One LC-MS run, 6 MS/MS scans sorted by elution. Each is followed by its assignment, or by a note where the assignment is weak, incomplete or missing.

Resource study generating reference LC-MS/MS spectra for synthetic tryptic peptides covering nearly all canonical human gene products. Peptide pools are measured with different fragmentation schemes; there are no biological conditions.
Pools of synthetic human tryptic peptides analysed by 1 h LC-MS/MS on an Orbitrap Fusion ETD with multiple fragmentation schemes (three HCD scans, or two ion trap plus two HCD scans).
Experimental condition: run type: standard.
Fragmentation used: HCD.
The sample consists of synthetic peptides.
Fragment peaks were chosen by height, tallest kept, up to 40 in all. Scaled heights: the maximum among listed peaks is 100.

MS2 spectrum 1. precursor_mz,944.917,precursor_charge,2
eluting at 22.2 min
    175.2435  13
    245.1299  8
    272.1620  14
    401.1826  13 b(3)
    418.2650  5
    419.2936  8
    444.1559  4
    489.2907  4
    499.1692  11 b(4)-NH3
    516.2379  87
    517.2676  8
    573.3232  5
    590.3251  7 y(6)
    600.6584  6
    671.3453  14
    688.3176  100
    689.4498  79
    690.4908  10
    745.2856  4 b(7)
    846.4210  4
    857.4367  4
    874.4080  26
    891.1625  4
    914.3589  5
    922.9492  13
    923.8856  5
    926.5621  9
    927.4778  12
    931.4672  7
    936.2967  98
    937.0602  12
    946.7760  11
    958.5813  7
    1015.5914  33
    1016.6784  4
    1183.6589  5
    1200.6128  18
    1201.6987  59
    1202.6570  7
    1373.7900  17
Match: RDEDGDGEGPGDVTAGVSR (0.60); other (0.40)

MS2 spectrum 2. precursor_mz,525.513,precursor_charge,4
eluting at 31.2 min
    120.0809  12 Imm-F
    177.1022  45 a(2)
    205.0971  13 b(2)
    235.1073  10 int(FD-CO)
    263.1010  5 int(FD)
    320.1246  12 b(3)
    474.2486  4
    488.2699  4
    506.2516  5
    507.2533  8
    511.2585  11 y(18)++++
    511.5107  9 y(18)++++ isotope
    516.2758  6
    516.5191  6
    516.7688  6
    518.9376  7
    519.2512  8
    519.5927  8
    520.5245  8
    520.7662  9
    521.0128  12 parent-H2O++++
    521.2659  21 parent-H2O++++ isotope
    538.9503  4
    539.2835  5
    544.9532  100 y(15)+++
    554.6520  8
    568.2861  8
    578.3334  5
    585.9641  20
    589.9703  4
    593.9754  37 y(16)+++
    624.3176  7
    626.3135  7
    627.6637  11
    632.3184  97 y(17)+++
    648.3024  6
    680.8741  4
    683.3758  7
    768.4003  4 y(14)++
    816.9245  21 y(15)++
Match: GFDFPGSARIHEGTHTLEK (0.60); other (0.40)

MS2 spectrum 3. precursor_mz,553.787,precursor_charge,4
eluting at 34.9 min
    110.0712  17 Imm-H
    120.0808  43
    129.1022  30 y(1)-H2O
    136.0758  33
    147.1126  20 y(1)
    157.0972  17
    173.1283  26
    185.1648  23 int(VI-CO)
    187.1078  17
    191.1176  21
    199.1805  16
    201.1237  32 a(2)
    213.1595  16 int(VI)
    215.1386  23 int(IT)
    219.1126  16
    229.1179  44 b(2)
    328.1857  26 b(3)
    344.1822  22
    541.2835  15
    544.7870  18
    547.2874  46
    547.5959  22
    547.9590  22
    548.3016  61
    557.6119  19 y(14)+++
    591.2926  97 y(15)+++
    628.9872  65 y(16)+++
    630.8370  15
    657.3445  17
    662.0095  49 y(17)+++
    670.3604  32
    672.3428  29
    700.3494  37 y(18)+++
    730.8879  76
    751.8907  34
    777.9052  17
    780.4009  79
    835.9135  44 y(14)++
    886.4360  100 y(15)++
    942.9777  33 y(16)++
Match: IDVITGEETEHNVLKINC(cam)K (0.90)

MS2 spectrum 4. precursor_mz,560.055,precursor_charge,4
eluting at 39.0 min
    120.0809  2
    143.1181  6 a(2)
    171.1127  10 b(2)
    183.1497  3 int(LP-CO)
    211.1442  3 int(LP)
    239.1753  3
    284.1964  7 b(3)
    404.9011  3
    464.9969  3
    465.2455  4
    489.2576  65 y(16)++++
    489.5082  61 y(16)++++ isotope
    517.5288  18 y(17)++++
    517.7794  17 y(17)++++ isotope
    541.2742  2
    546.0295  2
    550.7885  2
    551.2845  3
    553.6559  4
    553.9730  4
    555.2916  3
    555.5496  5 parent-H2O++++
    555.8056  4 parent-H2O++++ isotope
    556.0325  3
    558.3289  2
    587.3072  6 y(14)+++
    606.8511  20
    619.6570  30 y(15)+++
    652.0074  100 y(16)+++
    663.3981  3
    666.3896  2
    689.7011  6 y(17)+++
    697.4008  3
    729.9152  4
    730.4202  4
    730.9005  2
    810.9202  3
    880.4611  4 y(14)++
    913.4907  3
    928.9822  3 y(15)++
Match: AVLPPPATQAPRTWLHYYR (0.60); other (0.40)

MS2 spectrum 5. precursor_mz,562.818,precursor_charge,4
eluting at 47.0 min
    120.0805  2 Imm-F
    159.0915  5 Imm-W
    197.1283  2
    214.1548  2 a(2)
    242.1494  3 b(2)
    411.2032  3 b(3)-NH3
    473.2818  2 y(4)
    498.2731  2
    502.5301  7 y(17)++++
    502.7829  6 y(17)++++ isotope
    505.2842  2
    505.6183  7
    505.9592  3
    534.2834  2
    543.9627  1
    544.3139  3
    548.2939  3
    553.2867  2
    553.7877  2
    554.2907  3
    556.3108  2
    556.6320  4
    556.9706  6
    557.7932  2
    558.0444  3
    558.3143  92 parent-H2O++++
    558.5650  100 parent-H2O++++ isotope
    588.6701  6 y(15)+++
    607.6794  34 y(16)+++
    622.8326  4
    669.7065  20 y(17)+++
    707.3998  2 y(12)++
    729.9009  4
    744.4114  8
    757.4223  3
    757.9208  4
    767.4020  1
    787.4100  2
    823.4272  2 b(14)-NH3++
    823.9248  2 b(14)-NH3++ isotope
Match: QLWGPPRGFRPEQILQLGR (0.90)

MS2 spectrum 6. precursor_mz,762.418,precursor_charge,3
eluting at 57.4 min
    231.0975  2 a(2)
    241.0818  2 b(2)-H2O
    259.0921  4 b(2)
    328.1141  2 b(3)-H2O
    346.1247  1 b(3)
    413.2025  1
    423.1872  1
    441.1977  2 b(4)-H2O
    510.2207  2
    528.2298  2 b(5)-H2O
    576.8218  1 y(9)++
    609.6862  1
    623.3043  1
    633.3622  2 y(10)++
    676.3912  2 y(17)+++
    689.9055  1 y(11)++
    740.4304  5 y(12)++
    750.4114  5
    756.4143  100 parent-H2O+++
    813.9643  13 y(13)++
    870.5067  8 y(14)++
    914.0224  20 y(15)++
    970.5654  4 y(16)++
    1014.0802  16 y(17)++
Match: EESLSLFTILHDRILEIEK (0.99)